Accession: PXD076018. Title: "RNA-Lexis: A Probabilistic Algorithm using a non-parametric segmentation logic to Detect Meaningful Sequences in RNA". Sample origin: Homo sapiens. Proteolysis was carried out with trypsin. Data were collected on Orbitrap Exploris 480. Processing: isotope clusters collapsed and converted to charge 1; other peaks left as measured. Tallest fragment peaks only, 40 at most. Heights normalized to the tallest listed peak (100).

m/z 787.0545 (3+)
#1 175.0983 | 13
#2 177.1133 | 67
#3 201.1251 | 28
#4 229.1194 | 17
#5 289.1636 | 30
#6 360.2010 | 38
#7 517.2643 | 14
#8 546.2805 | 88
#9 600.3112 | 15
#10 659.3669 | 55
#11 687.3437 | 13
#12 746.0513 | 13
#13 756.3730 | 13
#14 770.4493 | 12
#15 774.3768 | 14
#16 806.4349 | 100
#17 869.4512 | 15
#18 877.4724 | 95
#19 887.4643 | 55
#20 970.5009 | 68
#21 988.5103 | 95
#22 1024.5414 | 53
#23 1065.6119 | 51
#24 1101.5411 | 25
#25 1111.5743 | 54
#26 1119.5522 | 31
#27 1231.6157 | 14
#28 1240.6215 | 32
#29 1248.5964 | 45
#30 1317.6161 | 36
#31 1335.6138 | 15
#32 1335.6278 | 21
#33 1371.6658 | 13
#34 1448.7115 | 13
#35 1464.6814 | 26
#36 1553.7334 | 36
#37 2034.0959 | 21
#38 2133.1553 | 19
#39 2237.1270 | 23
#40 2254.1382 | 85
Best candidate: D[Carbamidomethyl]RLSASSLTMESFAFLWAGGR, 25% or [Carbamidomethyl]-DRLSASSLTMESFAFLWAGGR, 25% or anything else, 50%
The fragments leave the site open.
Ion assignments, assuming the first:
m/z 289.16: y3 +GGR
m/z 360.20: y4 +A
m/z 546.28: y5 +W
m/z 659.37: y6 +L
m/z 806.43: y7 +F
m/z 877.47: y8 +A
m/z 1024.54: y9 +F
m/z 1111.57: y10 +S
m/z 1240.62: y11 +E
m/z 1371.67: y12 +M
m/z 600.31: b5
m/z 687.34: b6 +S
m/z 774.38: b7 +S
m/z 887.46: b8 +L
m/z 988.51: b9 +T
m/z 1119.55: b10 +M
m/z 1248.60: b11 +E
m/z 1335.63: b12 +S
m/z 1553.73: b14 +FA
m/z 756.37: b7-H2O
m/z 869.45: b8-H2O
m/z 970.50: b9-H2O
m/z 1101.54: b10-H2O
m/z 1317.62: b12-H2O
m/z 1464.68: b13-H2O
m/z 201.13: internal LS